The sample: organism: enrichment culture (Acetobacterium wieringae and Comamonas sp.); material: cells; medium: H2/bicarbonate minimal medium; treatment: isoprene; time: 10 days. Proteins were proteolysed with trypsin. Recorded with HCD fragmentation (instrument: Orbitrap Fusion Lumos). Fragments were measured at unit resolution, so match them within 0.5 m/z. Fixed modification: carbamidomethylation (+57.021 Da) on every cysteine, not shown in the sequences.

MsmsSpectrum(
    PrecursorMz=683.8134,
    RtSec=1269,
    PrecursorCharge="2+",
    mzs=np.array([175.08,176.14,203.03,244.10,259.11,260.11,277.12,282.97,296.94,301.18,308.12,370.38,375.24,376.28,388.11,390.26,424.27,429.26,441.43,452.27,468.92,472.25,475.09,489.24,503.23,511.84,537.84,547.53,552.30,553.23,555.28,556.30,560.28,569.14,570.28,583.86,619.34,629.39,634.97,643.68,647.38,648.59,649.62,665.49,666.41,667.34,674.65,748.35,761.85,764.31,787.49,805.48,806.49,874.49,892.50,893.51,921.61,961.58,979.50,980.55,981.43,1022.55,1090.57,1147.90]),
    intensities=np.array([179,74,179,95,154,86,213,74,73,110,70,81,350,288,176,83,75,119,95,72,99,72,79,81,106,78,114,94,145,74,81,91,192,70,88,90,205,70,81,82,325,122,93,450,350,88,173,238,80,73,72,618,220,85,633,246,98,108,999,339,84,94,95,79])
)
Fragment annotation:
  375.24 y3+
  503.23 y4+
  560.28 y5+
  647.38 y6+
  748.35 y7+
  805.48 y8+
  892.50 y9+
  979.50 y10+
  203.03 b2+
  260.11 b3+
  388.11 b4+
  475.09 b5+
  619.34 b7+
  629.39 y6-H2O+
  787.49 y8-H2O+
  874.49 y9-H2O+
  1090.57 y11-NH3+
  175.08 y1+ or a2+
  806.49 y8+ iso1
  893.51 y9+ iso1
  980.55 y10+ iso1
Interpretation: SDGQSSGTSGQSLR 0.99
Mods: none
Monoisotopic mass: 1365.6120 Da
Precursor mass error: +0.1 ppm
Intensity explained: 53%
Backbone bonds with an ion: 10 of 13
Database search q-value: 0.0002
Precursor neutral mass: 1365.612 Da
Order not shown by the fragments: S1-D2, S12-R14